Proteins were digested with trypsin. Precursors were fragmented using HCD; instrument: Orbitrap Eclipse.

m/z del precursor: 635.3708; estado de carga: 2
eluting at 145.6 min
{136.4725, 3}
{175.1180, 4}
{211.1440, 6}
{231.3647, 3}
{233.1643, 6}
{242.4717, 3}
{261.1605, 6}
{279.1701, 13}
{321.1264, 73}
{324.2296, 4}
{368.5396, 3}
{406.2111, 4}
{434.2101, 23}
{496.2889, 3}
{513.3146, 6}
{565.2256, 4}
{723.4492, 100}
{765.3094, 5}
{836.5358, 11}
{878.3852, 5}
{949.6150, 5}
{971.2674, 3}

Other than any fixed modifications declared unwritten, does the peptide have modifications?
Yes. On the peptide: acetylation on the N-terminus.

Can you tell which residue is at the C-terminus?
The residue is arginine (R).

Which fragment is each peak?
175.1180 (y1), 513.3146 (y5), 723.4492 (y7), 836.5358 (y8), 949.6150 (y9), 321.1264 (b2), 434.2101 (b3), 496.2889 (y5-NH3), 406.2111 (a3), 211.1440 (internal LP), 233.1643 (internal FL-CO), 261.1605 (internal FL), 324.2296 (internal LLP)

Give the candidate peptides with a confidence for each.
1. [Acetyl]-MFLLPLPAVAR - confident, 99%

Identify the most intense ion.
For m/z 723.4492, the assignment is y7: the last 7 residues (PLPAVAR), charge 1+.

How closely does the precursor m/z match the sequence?
The calculated m/z comes out at 635.3730, for an error of -3.5 ppm.

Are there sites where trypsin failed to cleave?
No site was missed.